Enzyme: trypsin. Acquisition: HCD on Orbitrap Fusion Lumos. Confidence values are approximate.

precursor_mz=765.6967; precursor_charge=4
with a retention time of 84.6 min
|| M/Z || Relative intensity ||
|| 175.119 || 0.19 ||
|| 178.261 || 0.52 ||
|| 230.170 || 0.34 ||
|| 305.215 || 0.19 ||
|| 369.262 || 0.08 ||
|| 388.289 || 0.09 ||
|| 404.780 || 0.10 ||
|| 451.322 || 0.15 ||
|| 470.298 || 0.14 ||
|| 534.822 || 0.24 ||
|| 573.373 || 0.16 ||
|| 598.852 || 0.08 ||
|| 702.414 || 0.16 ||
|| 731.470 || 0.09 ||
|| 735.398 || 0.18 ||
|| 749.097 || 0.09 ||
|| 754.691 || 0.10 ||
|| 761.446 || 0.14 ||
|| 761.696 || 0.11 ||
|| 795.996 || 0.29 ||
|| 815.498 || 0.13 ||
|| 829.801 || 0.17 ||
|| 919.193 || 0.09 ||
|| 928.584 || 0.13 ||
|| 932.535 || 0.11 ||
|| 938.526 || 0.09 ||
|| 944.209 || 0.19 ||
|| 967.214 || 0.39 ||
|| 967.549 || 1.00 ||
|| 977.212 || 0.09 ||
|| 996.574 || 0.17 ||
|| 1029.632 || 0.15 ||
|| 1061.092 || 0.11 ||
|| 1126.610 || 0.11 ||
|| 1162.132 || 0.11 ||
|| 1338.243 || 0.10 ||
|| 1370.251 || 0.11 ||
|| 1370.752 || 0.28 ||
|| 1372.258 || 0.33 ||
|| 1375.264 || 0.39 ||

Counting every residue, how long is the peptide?
20 residues.

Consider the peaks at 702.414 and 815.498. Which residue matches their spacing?
Observed difference: 113.084. Matching residue: leucine or isoleucine (L/I). Residue mass: 113.084.

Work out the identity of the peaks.
y1 +R at 175.119, y5 at 573.373, y6 +E at 702.414, y7 +I at 815.498, y8 +L at 928.584, y9 +T at 1029.632, y10++ +K[TMTpro] at 731.470, y11++ +E at 795.996, y14++ +GTD at 932.535, y16++ +GA at 996.574, y17++ +E at 1061.092, y18++ +M at 1126.610, y19++ +A at 1162.132, b1++ +[TMTpro]-K[TMTpro] at 369.262, b2++ +A at 404.780, b3++ +M at 470.298, b4++ +E at 534.822, b6++ +GA at 598.852, b9++ +GTD at 735.398, b13+++ at 749.097, b15+++ +IE at 829.801, parent-NH3++++ at 761.446, whole tag at 305.215, parent-NH3++++ M+1 at 761.696

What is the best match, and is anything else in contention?
[TMTpro]-K[TMTpro]AMEGAGTDEK[TMTpro]TLIEILATR
Estimated confidence: 99%

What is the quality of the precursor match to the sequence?
From the calculated m/z, 765.6952, an error of +1.9 ppm follows.

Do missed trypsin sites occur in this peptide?
Yes, 2: after K1 and K11.